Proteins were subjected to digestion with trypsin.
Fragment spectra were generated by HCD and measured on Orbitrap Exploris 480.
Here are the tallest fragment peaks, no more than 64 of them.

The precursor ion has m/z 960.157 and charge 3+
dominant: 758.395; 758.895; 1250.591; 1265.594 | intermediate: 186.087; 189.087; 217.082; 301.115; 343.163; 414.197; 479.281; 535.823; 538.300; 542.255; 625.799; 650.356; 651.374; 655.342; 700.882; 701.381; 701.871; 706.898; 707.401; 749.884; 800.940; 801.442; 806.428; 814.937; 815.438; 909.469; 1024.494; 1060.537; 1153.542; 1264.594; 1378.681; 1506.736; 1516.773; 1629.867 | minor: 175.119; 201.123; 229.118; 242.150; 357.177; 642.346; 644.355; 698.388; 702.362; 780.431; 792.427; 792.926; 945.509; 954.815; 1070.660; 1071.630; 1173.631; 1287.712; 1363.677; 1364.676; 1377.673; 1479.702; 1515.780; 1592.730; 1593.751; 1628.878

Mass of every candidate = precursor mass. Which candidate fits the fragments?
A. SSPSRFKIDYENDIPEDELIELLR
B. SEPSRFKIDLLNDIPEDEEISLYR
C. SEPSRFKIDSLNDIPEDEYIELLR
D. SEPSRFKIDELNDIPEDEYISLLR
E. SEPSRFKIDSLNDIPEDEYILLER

B.

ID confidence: confident
Annotated peaks: y1 at 175.119, a2 at 189.087, internal IS at 201.123, b2 at 217.082, internal ID at 229.118, internal LND at 343.163, y4 at 538.300, y10++ at 625.799, b12++ at 700.882, b12++ isotope at 701.381, b13-NH3++ at 749.884, b13++ at 758.395, b13++ isotope at 758.895, y6 at 780.431, b14-NH3++ at 806.428, b14++ at 814.937, b14++ isotope at 815.438, y7 at 909.469, b8 at 945.509, y8 at 1024.494, b9 at 1060.537, y9 at 1153.542, b10 at 1173.631, y10 at 1250.591, y11 at 1363.677, y11 isotope at 1364.676, b13 at 1515.780, b13 isotope at 1516.773, y13 at 1592.730, b14 at 1628.878
Another precursor seems to contribute: NADIQLPVVEMSVDSACK, 2+, precursor 959.96. Ions: b2 at 186.087, b3 at 301.115, b4 at 414.197, b5 at 542.255, b6 at 655.342, y12 at 1264.594, y13 at 1377.673